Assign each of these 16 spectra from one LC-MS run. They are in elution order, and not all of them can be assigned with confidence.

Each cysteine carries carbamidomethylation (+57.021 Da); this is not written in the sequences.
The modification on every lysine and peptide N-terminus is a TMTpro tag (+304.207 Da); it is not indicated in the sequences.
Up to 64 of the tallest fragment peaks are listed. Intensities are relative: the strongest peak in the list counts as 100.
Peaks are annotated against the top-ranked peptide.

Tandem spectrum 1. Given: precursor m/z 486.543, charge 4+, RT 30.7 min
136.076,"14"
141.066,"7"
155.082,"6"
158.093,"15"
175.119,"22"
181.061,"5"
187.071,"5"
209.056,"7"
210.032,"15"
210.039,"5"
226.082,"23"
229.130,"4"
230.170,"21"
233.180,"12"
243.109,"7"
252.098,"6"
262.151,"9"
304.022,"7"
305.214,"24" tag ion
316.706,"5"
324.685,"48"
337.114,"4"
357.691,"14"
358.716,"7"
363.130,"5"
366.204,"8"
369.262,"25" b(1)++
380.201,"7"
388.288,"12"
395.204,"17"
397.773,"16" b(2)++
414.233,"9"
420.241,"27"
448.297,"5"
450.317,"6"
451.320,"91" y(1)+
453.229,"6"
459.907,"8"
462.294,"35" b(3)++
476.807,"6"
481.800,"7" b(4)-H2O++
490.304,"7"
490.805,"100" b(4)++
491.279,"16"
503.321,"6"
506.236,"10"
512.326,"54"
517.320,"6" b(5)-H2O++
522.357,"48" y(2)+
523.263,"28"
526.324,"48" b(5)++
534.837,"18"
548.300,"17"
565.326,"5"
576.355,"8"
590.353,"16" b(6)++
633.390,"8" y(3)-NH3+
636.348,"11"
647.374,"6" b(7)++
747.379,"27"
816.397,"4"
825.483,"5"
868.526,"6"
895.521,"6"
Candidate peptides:
1. KGEGAQNQAK [99%]
Mods: only the fixed ones; Share of listed intensity explained: 41%; Bond coverage: 9 of 9; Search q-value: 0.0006

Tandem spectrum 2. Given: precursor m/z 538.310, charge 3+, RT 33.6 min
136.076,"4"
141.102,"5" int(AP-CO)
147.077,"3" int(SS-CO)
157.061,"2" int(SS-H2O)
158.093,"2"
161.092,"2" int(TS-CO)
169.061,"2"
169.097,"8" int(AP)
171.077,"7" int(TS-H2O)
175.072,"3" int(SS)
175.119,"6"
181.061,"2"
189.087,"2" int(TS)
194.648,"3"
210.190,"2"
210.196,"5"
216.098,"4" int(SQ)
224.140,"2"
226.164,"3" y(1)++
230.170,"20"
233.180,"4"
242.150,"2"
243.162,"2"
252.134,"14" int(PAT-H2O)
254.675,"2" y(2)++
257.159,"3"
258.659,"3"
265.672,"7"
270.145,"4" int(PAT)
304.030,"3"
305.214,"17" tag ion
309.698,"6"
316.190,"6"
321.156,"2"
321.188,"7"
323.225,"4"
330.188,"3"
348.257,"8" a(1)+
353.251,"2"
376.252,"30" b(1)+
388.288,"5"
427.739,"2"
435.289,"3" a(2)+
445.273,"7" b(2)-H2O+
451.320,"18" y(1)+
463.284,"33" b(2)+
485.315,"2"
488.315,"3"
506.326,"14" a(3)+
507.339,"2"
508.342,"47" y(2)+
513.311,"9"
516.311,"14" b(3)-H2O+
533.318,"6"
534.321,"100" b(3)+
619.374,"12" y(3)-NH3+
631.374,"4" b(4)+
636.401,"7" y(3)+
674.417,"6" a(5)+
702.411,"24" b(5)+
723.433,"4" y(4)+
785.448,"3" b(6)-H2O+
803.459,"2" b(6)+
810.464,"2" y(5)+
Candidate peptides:
1. ASAPATSSQGK [99%]
Mods: only the fixed ones; Share of listed intensity explained: 76%; Bond coverage: 10 of 10; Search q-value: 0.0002

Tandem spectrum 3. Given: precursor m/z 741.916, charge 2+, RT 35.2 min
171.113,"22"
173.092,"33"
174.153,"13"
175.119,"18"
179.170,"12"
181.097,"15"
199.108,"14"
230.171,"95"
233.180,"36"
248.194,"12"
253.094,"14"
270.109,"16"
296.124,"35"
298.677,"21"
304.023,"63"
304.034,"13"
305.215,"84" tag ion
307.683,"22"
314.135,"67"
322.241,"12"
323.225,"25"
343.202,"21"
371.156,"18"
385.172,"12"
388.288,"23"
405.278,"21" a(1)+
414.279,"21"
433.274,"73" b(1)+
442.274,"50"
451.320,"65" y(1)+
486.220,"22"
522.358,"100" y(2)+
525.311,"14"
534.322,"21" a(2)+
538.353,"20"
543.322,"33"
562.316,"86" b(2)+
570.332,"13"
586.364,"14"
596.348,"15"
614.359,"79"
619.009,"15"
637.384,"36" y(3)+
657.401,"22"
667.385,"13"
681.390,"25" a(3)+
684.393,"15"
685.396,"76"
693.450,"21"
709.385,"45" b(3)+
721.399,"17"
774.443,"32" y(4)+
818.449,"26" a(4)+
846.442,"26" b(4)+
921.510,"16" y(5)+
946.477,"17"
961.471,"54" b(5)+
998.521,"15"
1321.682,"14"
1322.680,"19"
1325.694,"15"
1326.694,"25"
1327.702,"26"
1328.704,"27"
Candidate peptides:
1. QEFHDAK [99%]
Mods: only the fixed ones; Share of listed intensity explained: 36%; Bond coverage: 6 of 6; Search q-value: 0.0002

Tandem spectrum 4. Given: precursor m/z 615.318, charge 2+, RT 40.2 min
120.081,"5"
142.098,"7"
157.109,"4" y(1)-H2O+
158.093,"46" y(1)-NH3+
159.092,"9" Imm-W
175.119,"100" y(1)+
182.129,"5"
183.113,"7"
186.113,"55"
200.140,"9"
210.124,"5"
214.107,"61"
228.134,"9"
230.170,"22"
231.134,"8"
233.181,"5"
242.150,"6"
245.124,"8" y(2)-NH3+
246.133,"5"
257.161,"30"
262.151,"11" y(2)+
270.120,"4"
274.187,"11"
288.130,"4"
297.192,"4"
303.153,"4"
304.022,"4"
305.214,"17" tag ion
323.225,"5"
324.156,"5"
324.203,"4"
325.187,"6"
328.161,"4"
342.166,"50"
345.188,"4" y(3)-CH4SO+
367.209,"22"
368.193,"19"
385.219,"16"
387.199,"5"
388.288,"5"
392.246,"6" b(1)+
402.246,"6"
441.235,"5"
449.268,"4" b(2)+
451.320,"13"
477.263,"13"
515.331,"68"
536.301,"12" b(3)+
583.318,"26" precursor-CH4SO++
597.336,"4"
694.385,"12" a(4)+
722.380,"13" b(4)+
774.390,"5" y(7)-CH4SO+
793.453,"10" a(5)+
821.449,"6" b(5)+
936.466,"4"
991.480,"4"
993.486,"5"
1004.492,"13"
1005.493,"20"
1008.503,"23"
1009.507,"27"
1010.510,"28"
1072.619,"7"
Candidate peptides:
1. SGSWVM[Oxidation]SR [99%]
Mods: oxidation on M6; Share of listed intensity explained: 31%; Bond coverage: 7 of 7; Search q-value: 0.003

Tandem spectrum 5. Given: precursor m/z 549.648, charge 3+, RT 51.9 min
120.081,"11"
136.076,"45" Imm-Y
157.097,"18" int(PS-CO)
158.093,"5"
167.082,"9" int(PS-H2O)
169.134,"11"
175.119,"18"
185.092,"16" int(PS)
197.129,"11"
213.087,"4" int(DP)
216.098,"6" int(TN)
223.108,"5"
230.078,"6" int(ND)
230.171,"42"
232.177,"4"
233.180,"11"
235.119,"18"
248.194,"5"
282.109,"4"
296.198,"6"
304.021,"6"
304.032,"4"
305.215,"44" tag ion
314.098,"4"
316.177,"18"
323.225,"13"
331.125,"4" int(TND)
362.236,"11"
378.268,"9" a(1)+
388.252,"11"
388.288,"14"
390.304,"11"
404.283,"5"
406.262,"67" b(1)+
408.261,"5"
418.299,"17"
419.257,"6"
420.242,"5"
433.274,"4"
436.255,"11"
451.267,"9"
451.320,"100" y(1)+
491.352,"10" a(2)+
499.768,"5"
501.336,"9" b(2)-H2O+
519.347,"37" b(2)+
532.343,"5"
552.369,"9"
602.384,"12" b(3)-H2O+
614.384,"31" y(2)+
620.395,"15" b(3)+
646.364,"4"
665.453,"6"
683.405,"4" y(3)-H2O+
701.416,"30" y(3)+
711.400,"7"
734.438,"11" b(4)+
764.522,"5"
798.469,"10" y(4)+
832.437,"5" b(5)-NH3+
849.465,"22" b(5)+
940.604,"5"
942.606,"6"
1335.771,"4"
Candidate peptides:
1. TITNDPSYK [99%]
Mods: only the fixed ones; Share of listed intensity explained: 59%; Bond coverage: 8 of 8; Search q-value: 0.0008

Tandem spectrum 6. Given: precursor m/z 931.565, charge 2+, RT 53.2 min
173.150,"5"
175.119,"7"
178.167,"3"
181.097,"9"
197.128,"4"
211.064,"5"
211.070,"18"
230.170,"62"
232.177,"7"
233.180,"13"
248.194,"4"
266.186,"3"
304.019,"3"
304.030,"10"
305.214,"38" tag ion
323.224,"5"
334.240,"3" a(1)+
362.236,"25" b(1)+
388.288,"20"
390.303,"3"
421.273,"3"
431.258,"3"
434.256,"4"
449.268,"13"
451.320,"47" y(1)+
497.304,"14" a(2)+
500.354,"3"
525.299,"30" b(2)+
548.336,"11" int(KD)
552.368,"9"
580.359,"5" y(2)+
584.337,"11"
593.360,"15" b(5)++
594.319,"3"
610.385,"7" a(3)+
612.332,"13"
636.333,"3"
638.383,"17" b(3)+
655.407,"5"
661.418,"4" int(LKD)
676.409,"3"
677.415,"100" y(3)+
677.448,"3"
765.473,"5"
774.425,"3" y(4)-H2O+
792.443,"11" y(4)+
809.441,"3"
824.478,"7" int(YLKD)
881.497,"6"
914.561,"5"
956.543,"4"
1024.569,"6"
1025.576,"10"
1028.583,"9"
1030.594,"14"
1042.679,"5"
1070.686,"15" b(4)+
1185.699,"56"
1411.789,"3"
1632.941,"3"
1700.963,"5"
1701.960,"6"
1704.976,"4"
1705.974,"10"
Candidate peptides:
1. GYLKDPEK [99%]
Mods: only the fixed ones; Share of listed intensity explained: 46%; Bond coverage: 7 of 7; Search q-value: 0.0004

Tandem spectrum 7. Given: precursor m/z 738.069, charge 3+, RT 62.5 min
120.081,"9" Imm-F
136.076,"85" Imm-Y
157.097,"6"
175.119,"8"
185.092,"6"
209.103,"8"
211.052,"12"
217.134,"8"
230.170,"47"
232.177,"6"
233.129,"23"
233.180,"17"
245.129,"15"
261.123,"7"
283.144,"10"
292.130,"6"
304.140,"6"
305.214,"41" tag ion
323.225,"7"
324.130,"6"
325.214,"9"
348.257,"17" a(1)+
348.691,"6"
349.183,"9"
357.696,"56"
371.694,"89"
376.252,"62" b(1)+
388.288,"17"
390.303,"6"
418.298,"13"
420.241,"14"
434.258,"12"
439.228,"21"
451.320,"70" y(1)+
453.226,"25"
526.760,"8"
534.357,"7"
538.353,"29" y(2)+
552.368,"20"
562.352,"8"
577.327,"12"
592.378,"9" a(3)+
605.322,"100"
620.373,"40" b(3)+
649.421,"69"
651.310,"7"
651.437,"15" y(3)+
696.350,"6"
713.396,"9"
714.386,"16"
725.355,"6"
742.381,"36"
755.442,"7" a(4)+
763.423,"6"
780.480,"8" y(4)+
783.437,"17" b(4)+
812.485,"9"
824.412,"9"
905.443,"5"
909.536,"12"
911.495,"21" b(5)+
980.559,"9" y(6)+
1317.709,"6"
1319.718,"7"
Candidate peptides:
1. APFYQPSHAEELSK [99%]
Mods: only the fixed ones; Share of listed intensity explained: 35%; Bond coverage: 9 of 13; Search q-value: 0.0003

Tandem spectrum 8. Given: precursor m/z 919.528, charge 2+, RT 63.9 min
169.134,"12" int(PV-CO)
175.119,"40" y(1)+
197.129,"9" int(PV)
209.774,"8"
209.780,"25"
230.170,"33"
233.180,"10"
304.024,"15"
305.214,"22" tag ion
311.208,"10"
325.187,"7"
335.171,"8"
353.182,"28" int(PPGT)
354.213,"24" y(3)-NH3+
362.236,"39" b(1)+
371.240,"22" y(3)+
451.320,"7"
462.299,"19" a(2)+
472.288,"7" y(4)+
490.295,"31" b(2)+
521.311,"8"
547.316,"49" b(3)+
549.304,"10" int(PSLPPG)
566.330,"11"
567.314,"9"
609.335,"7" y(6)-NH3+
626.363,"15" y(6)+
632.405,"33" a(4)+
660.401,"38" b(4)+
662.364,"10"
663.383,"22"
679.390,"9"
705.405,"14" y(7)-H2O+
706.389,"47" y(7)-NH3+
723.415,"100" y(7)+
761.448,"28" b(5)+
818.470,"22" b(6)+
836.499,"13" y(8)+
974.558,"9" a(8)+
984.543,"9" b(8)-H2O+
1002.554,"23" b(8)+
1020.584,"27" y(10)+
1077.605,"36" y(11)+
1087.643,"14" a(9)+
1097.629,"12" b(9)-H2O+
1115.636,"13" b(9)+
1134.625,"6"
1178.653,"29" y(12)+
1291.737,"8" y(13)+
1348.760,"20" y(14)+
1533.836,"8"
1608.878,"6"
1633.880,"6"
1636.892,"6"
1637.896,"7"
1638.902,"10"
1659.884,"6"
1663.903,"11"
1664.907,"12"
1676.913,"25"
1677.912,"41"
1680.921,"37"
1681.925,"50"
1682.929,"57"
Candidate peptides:
1. GQGLTGPSLPPGTPVR [99%]
Mods: only the fixed ones; Share of listed intensity explained: 63%; Bond coverage: 12 of 15; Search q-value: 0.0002

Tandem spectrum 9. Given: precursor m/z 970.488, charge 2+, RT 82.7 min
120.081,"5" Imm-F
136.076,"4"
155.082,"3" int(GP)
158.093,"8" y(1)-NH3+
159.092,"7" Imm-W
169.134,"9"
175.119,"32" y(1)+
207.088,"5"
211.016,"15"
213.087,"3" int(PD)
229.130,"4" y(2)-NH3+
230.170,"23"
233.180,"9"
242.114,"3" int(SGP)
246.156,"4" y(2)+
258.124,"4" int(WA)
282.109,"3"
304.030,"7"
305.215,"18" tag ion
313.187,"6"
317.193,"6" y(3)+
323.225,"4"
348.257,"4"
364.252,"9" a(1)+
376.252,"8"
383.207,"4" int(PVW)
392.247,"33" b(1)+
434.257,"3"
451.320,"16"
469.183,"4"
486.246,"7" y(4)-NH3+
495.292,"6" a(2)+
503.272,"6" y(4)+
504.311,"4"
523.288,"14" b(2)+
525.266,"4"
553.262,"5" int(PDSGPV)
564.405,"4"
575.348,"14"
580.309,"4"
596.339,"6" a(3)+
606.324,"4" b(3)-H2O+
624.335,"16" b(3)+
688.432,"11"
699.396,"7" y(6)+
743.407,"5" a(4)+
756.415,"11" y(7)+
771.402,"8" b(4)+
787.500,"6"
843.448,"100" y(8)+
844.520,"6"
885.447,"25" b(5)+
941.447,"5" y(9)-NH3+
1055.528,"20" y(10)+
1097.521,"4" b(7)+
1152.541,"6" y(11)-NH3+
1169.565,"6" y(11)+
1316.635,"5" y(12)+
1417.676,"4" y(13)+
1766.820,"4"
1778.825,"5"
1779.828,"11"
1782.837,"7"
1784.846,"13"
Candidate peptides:
1. SMTFNPDSGPVWAAR [99%]
Mods: only the fixed ones; Share of listed intensity explained: 66%; Bond coverage: 12 of 14; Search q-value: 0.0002

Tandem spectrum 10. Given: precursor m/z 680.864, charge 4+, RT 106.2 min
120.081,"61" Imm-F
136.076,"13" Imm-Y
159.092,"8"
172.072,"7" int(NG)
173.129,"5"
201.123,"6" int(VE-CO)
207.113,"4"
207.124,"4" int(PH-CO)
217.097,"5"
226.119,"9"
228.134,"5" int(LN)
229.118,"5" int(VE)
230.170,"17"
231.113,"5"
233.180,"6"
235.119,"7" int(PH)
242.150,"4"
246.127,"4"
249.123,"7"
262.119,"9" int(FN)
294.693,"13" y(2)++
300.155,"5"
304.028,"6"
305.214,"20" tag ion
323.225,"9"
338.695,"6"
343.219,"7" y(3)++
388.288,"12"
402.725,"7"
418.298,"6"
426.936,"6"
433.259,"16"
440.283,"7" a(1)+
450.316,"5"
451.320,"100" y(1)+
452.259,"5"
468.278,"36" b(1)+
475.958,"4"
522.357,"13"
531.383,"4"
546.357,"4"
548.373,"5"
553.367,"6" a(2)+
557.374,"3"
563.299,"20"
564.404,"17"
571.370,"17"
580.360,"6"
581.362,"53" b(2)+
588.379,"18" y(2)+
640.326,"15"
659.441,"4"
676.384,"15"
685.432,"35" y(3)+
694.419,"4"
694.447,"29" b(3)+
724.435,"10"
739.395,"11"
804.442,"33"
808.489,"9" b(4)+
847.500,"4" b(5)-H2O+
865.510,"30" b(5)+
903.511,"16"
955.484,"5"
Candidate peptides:
1. YLLNGVEFADSFNFNPHK [90%]
Mods: only the fixed ones; Share of listed intensity explained: 58%; Bond coverage: 8 of 17; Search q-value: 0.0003

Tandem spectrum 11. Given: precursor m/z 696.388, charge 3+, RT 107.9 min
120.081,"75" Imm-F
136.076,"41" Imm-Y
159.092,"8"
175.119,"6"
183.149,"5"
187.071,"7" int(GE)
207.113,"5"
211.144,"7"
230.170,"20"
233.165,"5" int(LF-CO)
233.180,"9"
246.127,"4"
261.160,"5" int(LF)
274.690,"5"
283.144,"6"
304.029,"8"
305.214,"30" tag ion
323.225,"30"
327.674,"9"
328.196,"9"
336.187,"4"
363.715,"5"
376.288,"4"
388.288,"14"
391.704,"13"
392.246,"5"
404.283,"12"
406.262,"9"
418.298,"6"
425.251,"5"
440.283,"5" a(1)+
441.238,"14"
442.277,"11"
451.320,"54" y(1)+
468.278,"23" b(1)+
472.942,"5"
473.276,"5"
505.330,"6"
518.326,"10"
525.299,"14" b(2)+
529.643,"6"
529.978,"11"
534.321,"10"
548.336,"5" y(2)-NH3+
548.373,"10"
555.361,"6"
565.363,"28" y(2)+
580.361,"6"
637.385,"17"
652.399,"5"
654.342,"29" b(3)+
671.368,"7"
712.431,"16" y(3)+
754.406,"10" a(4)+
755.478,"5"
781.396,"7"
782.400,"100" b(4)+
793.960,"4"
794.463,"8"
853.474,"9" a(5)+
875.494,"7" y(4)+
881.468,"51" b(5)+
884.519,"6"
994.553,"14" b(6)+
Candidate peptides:
1. YGEQVLFAYFNK [99%]
Mods: only the fixed ones; Share of listed intensity explained: 59%; Bond coverage: 10 of 11; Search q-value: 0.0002

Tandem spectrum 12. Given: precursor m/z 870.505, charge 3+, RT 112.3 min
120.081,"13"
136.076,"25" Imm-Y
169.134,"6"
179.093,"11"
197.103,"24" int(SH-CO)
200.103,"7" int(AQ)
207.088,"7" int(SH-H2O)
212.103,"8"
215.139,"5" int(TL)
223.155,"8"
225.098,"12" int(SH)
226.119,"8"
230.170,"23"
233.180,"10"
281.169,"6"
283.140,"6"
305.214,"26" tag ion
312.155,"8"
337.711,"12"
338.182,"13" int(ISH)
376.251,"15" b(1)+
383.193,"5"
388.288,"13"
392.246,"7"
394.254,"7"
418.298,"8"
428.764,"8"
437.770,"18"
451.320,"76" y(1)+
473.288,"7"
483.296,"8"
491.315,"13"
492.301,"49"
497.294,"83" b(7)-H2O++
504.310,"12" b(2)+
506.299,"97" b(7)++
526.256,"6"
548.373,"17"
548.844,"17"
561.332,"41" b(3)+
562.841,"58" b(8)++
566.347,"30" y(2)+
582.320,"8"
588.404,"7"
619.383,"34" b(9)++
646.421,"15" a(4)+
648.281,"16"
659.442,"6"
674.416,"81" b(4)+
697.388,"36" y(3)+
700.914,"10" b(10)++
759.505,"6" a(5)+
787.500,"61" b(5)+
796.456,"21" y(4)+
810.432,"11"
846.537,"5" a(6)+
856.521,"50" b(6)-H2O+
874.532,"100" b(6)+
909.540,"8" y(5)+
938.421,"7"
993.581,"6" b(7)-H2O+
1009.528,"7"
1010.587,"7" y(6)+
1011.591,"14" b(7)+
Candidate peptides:
1. AQGLISHIIYAQTLVMDK [99%]
Mods: only the fixed ones; Share of listed intensity explained: 73%; Bond coverage: 16 of 17; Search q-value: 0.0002

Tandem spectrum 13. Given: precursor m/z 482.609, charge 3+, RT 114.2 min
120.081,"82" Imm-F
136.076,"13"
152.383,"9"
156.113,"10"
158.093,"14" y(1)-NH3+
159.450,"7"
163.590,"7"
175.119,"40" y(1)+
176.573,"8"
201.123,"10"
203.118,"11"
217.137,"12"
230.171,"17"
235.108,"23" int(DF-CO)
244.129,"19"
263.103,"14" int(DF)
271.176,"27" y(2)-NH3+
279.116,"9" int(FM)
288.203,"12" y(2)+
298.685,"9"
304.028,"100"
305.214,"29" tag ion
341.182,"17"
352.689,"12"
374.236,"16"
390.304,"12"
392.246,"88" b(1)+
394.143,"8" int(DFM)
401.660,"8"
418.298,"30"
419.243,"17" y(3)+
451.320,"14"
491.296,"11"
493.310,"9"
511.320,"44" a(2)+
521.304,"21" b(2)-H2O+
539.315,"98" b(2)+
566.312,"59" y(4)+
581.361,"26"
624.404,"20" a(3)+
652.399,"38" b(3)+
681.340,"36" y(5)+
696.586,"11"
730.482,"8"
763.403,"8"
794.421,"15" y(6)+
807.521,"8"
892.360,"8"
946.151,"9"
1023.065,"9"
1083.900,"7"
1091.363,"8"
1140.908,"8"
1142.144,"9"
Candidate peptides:
1. SFILDFMLR [70%]
2. SFLLDFMLR [30%]

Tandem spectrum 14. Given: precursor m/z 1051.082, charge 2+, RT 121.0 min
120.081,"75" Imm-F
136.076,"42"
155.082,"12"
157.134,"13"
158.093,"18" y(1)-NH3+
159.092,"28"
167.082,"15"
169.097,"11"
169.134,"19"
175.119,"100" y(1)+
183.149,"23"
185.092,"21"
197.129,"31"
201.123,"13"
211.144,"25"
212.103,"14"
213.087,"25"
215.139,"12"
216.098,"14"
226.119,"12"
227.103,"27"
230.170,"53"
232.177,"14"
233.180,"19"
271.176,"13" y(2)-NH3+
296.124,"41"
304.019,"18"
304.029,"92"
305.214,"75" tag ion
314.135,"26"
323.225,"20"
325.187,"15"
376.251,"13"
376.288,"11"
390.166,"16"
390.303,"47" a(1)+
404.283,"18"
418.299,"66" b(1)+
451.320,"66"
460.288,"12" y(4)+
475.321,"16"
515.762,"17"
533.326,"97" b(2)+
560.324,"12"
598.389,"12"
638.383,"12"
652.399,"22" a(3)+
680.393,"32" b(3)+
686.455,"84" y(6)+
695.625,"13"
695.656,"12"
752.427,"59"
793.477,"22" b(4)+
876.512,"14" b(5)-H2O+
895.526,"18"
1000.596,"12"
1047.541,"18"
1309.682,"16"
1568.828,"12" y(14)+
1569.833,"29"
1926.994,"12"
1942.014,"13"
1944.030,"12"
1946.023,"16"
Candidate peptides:
1. LDFLTMSSTDLLTALR [90%]
Mods: only the fixed ones; Share of listed intensity explained: 39%; Bond coverage: 7 of 15; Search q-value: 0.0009

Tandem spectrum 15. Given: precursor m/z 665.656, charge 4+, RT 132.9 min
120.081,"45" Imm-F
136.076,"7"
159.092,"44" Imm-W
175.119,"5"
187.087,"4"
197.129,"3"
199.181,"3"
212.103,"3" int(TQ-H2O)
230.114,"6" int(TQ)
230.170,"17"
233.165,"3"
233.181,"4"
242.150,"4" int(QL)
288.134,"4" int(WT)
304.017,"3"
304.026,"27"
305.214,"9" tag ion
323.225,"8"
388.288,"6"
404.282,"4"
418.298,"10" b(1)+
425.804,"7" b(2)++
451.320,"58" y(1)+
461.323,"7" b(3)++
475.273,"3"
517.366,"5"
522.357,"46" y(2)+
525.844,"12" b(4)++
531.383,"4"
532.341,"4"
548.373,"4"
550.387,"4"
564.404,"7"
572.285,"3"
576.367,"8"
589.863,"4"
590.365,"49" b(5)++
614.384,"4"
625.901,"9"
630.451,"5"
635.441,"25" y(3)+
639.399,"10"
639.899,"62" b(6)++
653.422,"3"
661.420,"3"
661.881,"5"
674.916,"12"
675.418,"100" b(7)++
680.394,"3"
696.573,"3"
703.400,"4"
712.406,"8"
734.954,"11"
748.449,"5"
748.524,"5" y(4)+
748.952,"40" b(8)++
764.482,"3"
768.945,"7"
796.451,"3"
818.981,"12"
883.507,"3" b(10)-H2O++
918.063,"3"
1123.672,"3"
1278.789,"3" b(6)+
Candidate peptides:
1. LKAEEVAFWTQLLAK [99%]
Mods: only the fixed ones; Share of listed intensity explained: 68%; Bond coverage: 12 of 14; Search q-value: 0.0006

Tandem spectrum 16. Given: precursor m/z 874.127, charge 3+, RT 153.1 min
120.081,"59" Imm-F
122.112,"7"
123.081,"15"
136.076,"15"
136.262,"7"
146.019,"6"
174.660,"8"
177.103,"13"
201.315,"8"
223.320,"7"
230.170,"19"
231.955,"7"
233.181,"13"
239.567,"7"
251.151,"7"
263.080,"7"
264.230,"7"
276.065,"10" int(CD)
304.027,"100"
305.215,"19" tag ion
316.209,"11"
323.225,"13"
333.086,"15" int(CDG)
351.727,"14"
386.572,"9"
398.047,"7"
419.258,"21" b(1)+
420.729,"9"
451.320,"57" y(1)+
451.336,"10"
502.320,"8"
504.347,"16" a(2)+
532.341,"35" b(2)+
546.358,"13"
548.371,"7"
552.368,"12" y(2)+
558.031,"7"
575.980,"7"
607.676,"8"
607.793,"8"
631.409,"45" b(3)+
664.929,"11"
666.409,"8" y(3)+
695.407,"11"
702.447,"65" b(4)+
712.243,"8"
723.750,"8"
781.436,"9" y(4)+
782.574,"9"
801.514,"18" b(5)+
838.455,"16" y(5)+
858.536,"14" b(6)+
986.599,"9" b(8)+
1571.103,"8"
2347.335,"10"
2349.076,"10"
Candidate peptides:
1. NIVAVGAGFCDGLGFGDNTK [99%]
Mods: only the fixed ones; Share of listed intensity explained: 48%; Bond coverage: 12 of 19; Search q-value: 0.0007

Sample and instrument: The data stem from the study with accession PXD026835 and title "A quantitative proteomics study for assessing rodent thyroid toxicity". Sample organism: Rattus norvegicus. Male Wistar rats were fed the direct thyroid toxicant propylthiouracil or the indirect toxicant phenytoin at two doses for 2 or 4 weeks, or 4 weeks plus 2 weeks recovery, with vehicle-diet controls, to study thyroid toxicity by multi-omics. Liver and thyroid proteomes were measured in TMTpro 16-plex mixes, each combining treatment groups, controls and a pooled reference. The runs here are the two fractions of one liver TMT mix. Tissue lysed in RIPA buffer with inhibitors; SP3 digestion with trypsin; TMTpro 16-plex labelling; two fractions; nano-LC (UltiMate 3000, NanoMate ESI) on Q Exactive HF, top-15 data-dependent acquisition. The sample: strain: Wistar (RjHan:WI), male; material: liver; fraction: 1. The protease used was trypsin. Spectra were acquired by HCD fragmentation; the instrument was Q Exactive HF.